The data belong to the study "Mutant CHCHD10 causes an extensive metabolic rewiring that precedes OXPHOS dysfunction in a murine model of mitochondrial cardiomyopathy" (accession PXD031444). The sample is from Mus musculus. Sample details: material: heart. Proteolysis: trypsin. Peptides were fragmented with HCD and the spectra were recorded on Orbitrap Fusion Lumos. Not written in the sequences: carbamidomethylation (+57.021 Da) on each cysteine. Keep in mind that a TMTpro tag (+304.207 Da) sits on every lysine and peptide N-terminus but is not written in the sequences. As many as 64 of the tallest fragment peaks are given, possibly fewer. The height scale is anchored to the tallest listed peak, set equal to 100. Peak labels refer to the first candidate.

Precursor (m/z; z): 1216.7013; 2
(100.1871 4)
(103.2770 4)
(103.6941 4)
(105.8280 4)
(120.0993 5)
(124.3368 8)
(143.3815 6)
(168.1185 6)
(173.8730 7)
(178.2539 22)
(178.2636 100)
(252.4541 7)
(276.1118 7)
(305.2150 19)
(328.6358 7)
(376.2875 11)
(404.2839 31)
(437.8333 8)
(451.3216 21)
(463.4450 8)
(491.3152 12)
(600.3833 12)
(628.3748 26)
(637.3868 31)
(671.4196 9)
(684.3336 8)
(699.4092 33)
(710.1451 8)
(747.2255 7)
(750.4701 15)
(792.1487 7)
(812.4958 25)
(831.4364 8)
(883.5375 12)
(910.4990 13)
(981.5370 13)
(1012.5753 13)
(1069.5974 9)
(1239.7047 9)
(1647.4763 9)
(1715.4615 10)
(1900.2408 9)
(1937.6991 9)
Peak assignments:
305.22 → whole tag
376.29 → a1
404.28 → b1
451.32 → y1
491.32 → b2
600.38 → a3
628.37 → b3
637.39 → y3
671.42 → a4
699.41 → b4
750.47 → y4
812.50 → b5
883.54 → b6
910.50 → y5
981.54 → y6
1012.58 → b7
1069.60 → b8
1239.70 → b10
Putative IDs:
  VSHALAEGLGVIACIGEK (0.99)
Chemical formula: C95[13C]14H184N24[15N]4O31S
Theoretical neutral mass: 2431.3754 Da
Precursor error: +5.2 ppm
Explained intensity: 53%
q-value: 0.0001
Observed mass: 2431.388 Da